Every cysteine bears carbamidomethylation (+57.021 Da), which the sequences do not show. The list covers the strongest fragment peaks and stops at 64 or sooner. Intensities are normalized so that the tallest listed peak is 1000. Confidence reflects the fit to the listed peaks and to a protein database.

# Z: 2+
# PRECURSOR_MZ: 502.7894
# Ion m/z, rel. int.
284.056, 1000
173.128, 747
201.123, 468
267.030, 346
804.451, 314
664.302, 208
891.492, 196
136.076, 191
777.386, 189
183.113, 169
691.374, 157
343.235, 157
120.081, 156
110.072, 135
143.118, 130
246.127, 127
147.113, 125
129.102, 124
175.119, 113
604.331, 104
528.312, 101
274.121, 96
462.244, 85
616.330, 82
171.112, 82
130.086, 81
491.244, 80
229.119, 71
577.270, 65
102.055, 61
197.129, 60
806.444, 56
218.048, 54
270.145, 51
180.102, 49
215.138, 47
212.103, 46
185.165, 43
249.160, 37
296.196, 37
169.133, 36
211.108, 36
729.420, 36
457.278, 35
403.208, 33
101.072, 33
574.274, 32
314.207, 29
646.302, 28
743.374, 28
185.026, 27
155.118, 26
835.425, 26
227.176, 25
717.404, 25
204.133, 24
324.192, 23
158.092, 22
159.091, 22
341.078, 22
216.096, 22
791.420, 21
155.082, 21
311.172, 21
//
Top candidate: ISLYANPVK
P(correct): 0.90
PTMs: none | Elemental formula: C47H77N11O13 | Monoisotopic mass: 1003.5702 Da | Precursor mass error: -6.0 ppm | Organism: Danio rerio | Observed mass: 1003.564 Da
Fragment assignments: {"y(1)": 147.113, "y(3)": 343.235, "y(4)": 457.278, "y(5)": 528.312, "y(6)": 691.374, "y(7)": 804.451, "y(8)": 891.492, "b(2)": 201.123, "b(3)": 314.207, "y(1)-H2O": 129.102, "y(1)-NH3": 130.086, "b(2)-H2O": 183.113, "b(3)-H2O": 296.196, "a(2)": 173.128, "NPV internal": 311.172, "imm. Y": 136.076}

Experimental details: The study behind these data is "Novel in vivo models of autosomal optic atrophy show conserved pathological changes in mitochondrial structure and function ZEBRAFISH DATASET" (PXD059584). Source species: Danio rerio. Sample details: material: larval heads. Protease: trypsin. The measurements were made on Q Exactive. Fragment m/z values are singly charged equivalents where a charge could be assigned, and as recorded otherwise.